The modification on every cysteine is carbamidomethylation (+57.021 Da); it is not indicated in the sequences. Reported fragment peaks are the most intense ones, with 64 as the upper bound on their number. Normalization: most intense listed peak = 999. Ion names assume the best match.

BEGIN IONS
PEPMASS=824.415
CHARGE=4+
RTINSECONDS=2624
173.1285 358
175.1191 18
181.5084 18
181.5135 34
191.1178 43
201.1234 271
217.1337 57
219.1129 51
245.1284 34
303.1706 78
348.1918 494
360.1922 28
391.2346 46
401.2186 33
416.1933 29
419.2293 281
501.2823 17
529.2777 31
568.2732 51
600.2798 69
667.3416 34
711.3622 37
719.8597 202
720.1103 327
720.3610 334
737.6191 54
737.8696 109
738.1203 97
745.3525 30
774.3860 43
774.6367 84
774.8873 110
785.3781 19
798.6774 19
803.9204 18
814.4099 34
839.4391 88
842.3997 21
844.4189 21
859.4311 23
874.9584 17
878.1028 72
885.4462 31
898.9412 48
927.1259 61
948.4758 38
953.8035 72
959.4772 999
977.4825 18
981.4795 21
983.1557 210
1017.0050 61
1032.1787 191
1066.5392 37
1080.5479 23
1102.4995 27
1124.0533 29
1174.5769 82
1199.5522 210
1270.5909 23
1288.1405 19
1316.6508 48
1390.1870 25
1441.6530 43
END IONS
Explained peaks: y1 +R 175.1191; y4 +TYE 568.2732; y5 +V 667.3416; y6 +F 814.4099; y7 +A 885.4462; y9 +GC 1102.4995; y10 +P 1199.5522; y10²⁺ 600.2798; y11 +A 1270.5909; y13 +GN 1441.6530; y14²⁺ +K 785.3781; y15²⁺ +N 842.3997; y16²⁺ +L 898.9412; y17²⁺ +V 948.4758; y18²⁺ +H 1017.0050; y19²⁺ +V 1066.5392; y19³⁺ 711.3622; y20²⁺ +D 1124.0533; y21²⁺ +T 1174.5769; y23²⁺ +NI 1288.1405; y24²⁺ +G 1316.6508; y24³⁺ 878.1028; y25²⁺ +F 1390.1870; y25³⁺ 927.1259; y26³⁺ +P 959.4772; y27³⁺ +A 983.1557; y27⁴⁺ 737.6191; y28³⁺ +F 1032.1787; y28⁴⁺ 774.3860; b2 +SL 201.1234; b3 +F 348.1918; b4 +A 419.2293; b4-H2O 401.2186; a2 173.1285; a4 391.2346; internal FA-CO 191.1178; internal PF-CO 217.1337; internal FA 219.1129; internal PF 245.1284; internal PFGN 416.1933; internal PFGNI 529.2777; y27⁴⁺+i 737.8696; y27⁴⁺+2i 738.1203; y28⁴⁺+i 774.6367; y28⁴⁺+2i 774.8873
Suggested sequence: SLFAPFGNITDVHVLNKGNAPGCAFVTYER, probability 99%
PTMs: only the fixed ones | Calculated mass: 3293.6292 Da | Share of listed intensity explained: 77% | Bonds covered: 23 of 29 | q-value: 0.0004 | Precursor neutral mass: 3293.631 Da

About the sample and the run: The sample was taken from Chlamydomonas reinhardtii. Sample details: strain: CC-4422 (dhc1b-3, mt+); genotype: dhc1b-3 temperature-sensitive dynein-2 heavy chain mutant; material: cilia; treatment: 34 °C for 10 hours, in situ DSSO cross-linking; medium: Tris-acetate-phosphate (TAP); extract: DSSO cross-linked peptides, size exclusion chromatography fraction; fraction: SEC A4. The digesting enzyme was trypsin. The mass spectrometer was Orbitrap Eclipse.